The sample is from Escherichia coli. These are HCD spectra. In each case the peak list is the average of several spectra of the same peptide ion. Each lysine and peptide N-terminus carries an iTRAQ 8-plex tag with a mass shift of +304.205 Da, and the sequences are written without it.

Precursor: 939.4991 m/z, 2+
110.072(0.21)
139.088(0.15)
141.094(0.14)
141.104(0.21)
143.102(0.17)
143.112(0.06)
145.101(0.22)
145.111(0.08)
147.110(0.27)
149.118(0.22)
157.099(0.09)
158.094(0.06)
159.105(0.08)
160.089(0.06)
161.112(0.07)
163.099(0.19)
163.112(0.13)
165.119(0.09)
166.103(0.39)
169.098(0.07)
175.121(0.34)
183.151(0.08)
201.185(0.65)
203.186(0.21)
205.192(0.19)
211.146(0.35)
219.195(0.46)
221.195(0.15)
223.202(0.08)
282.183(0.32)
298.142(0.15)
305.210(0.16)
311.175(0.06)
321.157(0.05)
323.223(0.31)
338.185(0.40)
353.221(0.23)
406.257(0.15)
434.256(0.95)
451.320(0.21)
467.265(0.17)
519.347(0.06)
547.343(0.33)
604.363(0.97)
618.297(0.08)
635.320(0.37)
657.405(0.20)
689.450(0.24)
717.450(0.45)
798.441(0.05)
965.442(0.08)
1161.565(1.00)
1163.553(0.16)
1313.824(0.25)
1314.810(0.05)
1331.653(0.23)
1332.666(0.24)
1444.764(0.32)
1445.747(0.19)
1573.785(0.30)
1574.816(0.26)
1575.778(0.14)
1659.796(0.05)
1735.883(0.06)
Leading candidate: ELGIPVNSEPAEYR 99%
PTMs: only the fixed ones
Formula: C76[13C]7H132N21[15N]O27
Monoisotopic mass: 1876.9837 Da
Matched intensity: 47%
Bond coverage: 8 of 13
Species: Escherichia coli
Order taken from the database: P5-V6, N7-E9, P10-E12
Peak identities: 1161.565 -> y10; 604.363 -> b3; 434.256 -> b1; 717.450 -> b4; 338.185 -> y2; 635.320 -> y5; 175.121 -> y1; 547.343 -> b2; 1444.764 -> y13; 689.450 -> a4; 1332.666 -> y12 iso1; 1331.653 -> y12; 1445.747 -> y13 iso1; 305.210 -> whole tag; 406.257 -> a1; 298.142 -> EPA internal; 965.442 -> y8; 618.297 -> y5-NH3; 519.347 -> a2; 158.094 -> y1-NH3; 311.175 -> PVN internal; 321.157 -> y2-NH3